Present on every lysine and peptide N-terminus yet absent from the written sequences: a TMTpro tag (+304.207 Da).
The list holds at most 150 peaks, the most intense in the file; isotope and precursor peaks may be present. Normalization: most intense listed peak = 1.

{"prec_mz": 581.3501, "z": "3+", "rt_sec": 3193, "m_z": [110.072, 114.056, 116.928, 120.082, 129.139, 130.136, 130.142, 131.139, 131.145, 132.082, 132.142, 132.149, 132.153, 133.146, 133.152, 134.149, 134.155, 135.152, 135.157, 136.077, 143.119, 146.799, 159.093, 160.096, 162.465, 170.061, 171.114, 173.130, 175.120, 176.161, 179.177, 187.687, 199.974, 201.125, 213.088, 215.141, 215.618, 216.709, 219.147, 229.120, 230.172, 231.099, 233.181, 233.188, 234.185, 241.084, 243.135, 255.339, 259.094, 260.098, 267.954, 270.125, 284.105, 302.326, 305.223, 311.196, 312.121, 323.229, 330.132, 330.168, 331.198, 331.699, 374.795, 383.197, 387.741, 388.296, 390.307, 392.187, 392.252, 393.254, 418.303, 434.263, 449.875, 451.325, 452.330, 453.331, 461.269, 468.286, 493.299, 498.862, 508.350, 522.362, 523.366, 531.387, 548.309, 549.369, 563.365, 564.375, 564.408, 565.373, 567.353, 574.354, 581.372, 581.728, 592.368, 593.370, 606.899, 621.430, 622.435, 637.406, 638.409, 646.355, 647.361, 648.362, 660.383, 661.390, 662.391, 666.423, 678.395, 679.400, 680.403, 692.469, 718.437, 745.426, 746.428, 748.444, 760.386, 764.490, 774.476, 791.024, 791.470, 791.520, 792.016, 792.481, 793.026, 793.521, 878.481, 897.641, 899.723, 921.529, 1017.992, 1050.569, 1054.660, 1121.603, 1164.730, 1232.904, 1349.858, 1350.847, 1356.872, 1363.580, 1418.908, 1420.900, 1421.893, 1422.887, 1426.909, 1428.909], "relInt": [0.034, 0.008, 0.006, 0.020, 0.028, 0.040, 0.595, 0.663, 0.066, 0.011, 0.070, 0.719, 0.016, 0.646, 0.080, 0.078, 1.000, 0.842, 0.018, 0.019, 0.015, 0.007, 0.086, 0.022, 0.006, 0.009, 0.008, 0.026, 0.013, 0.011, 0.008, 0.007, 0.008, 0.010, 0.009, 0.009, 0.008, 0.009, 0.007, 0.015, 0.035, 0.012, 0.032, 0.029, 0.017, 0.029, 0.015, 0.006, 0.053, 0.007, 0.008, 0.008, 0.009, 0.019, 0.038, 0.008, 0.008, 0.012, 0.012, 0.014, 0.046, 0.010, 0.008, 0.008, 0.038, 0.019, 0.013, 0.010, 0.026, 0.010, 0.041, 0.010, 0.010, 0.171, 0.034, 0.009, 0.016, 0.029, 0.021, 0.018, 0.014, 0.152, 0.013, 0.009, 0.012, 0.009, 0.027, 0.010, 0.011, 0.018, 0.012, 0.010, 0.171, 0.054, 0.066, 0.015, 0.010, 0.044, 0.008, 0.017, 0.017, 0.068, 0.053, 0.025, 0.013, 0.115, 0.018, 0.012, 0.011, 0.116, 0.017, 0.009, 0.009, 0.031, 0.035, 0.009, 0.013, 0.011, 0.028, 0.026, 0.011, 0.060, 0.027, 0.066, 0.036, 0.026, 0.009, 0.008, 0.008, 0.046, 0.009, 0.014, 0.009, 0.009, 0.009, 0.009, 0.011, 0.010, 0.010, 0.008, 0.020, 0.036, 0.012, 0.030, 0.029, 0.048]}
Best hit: STVSIEEAVAK
Chance of being right: 99%
Calculated monoisotopic mass: 1741.0119 Da
Error: +9.5 ppm
Explained intensity: 74%
Backbone bonds with an ion: 10 of 10
Order not shown by the fragments: none
Explained peaks: 451.325 [y1]; 522.362 [y2]; 621.430 [y3]; 692.469 [y4]; 392.252 [b1]; 493.299 [b2]; 592.368 [b3]; 679.400 [b4]; 792.481 [b5]; 921.529 [b6]; 1050.569 [b7]; 1121.603 [b8]; 574.354 [b3-18]; 661.390 [b4-18]; 774.476 [b5-18]; 564.375 [a3]; 764.490 [a5]; 312.121 [internal EEA-18]; 330.132 [internal EEA]; 330.168 [internal SIE]; 129.139 [tag reporter]; 130.136 [tag reporter]; 130.142 [tag reporter]; 131.139 [tag reporter]; 131.145 [tag reporter]; 132.142 [tag reporter]; 132.149 [tag reporter]; 132.153 [tag reporter]; 133.146 [tag reporter]; 133.152 [tag reporter]; 134.149 [tag reporter]; 134.155 [tag reporter]; 135.152 [tag reporter]; 135.157 [tag reporter]; 393.254 [b1 M+1]; 452.330 [y1 M+1]; 453.331 [y1 M+2]; 523.366 [y2 M+1]; 593.370 [b3 M+1]; 622.435 [y3 M+1]; 662.391 [b4-18 M+1]; 680.403 [b4 M+1]

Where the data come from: The sample was taken from Mus musculus. Conditions of this sample: material: whole brain. The protease used was trypsin. Recorded with HCD fragmentation (instrument: Q Exactive HF-X).